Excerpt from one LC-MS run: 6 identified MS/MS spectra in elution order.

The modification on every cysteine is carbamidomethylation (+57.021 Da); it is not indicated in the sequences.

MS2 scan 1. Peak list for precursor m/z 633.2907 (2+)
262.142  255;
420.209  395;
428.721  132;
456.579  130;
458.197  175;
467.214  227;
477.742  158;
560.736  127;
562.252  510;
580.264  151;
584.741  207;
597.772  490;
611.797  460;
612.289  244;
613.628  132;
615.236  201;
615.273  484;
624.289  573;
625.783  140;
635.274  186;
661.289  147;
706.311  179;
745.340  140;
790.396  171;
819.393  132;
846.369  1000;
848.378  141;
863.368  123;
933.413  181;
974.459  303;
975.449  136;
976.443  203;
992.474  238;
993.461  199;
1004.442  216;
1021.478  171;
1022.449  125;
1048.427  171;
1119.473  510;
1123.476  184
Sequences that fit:
1. AAMSDRVDSADK (prob. 99%)
Calculated mass: 1264.5718 Da; Share of listed intensity explained: 54%; Precursor neutral mass: 1264.567 Da
Marked peaks: b8 846.369, parent-H2O²⁺ 624.289, y10²⁺ 562.252, b11 1119.473, y11²⁺ 597.772, y4 420.209, y9-H2O 974.459, y2 262.142, y9 992.474, b9²⁺ 467.214, b10 1004.442, b9 933.413, b9-H2O²⁺ 458.197, y7 790.396, y9-NH3 975.449

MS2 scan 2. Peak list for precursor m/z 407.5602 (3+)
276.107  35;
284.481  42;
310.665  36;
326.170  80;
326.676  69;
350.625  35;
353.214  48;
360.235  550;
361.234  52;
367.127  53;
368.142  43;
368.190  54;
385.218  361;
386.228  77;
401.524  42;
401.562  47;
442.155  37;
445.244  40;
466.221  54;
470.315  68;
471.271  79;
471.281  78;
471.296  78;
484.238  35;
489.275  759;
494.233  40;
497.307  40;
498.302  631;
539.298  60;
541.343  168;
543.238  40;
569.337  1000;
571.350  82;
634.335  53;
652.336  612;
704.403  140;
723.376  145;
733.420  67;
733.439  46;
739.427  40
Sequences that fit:
1. RVELAYEGKR (prob. 99%)
Calculated mass: 1219.6673 Da; Share of listed intensity explained: 75%; Precursor neutral mass: 1219.659 Da
Marked peaks: b5 569.337, y4 489.275, b4 498.302, y5 652.336, y3 360.235, b3 385.218, a5 541.343, y6 723.376, y4-H2O 471.271, y5²⁺ 326.676, b3-NH3 368.190, y5-H2O 634.335, parent-H2O³⁺ 401.562

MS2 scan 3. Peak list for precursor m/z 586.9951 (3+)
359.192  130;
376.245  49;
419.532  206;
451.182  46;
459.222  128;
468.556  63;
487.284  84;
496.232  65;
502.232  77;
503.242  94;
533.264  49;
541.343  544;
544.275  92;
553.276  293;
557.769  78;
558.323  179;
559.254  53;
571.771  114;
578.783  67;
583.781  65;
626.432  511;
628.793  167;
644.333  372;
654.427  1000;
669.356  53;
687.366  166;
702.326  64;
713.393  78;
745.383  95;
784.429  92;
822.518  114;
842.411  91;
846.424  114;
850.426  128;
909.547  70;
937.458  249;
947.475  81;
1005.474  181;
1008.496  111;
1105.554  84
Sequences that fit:
1. RITIGLPASYEAKPDK (prob. 99%)
Calculated mass: 1757.9676 Da; Share of listed intensity explained: 63%; Precursor neutral mass: 1757.963 Da
Marked peaks: b6 654.427, b5 541.343, a6 626.432, y10²⁺ 553.276, y8 937.458, y5 558.323, y6 687.366, y3 359.192, y7 850.426, b8 822.518, y9 1008.496, y10-H2O²⁺ 544.275, y10 1105.554, y4 487.284, b9 909.547, y9-NH3²⁺ 496.232, y6-H2O 669.356, b7²⁺ 376.245, internal ASYE 451.182

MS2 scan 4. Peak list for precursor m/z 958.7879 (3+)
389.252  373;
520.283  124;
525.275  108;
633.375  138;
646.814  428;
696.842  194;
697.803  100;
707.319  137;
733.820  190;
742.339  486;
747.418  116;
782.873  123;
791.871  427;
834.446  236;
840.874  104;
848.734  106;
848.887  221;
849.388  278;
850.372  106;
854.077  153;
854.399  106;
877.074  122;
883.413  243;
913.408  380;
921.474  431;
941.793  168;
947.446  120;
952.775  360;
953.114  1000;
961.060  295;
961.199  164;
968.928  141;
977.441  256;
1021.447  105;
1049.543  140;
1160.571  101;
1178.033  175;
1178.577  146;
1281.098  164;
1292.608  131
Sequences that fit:
1. LNSPESYKEYSNAVNEQSSNLMTIR (prob. 90%)
Calculated mass: 2873.3502 Da; Share of listed intensity explained: 74%; Precursor neutral mass: 2873.342 Da
Marked peaks: parent-NH3³⁺ 953.114, b13²⁺ 742.339, y8 921.474, y11²⁺ 646.814, b14²⁺ 791.871, b16²⁺ 913.408, y3 389.252, parent-H2O³⁺ 952.775, b15²⁺+i 849.388, b17²⁺ 977.441, y7 834.446, b15²⁺ 848.887, b13-NH3²⁺ 733.820, b21²⁺ 1178.033, y10 1178.577, b17-NH3²⁺ 968.928, y9 1049.543, y5 633.375, y11 1292.608, y4 520.283, b14-H2O²⁺ 782.873, y6 747.418, y9²⁺ 525.275, y10-H2O 1160.571, b12-H2O²⁺ 697.803

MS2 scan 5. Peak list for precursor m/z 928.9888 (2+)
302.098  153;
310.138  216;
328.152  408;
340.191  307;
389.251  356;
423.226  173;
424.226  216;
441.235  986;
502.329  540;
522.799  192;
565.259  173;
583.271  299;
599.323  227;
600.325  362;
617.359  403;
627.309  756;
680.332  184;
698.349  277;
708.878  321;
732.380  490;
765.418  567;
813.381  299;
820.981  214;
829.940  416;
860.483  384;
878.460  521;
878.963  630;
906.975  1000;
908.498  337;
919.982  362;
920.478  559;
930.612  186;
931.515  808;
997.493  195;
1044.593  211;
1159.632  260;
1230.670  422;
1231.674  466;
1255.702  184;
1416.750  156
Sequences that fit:
1. TPELWADLAKDDITLR (prob. 99%)
Calculated mass: 1855.9680 Da; Share of listed intensity explained: 78%; Precursor neutral mass: 1855.963 Da
Marked peaks: b4 441.235, y8 931.515, b5 627.309, y15²⁺+i 878.963, y13²⁺ 765.418, parent-NH3²⁺ 920.478, y4 502.329, y15²⁺ 878.460, y6 732.380, y11+i 1231.674, y11 1230.670, y14²⁺ 829.940, b3 328.152, y5 617.359, y7 860.483, y5-NH3 600.325, parent-H2O²⁺ 919.982, y3 389.251, y12²⁺ 708.878, b7 813.381, b6 698.349, y10 1159.632, b3-H2O 310.138, y9 1044.593, b9 997.493, y9²⁺ 522.799, b6-H2O 680.332, b4-H2O 423.226, y12 1416.750

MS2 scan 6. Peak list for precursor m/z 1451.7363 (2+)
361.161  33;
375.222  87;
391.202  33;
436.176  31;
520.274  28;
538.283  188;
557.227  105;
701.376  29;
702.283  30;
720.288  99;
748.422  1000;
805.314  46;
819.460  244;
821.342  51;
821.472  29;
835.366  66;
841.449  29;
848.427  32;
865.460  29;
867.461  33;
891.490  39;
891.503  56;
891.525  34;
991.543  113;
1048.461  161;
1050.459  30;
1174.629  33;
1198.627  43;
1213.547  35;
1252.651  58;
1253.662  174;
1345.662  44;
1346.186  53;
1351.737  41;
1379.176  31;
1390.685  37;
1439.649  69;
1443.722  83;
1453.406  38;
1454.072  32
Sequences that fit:
1. NVNNDYTNLYNIIVGGFTAAPLYDIK (prob. 90%)
Calculated mass: 2901.4549 Da; Share of listed intensity explained: 64%; Precursor neutral mass: 2901.458 Da
Marked peaks: y6 748.422, y7 819.460, y4 538.283, b9 1048.461, y9 991.543, b5 557.227, b6 720.288, y3 375.222, y12 1252.651, b7 821.342, y13 1351.737, b6-H2O 702.283, y4-H2O 520.274

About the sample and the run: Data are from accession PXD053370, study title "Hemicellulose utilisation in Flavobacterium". Organism(s): Flavobacterium sp. F52. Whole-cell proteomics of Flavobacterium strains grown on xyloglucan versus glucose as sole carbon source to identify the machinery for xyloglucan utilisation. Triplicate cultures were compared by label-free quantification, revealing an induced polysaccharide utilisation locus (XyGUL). The sample: strain: DSM2064 (UW101); material: whole cells; medium: minimal A medium with xyloglucan. The proteins underwent trypsin digestion. The instrument used was Orbitrap Fusion.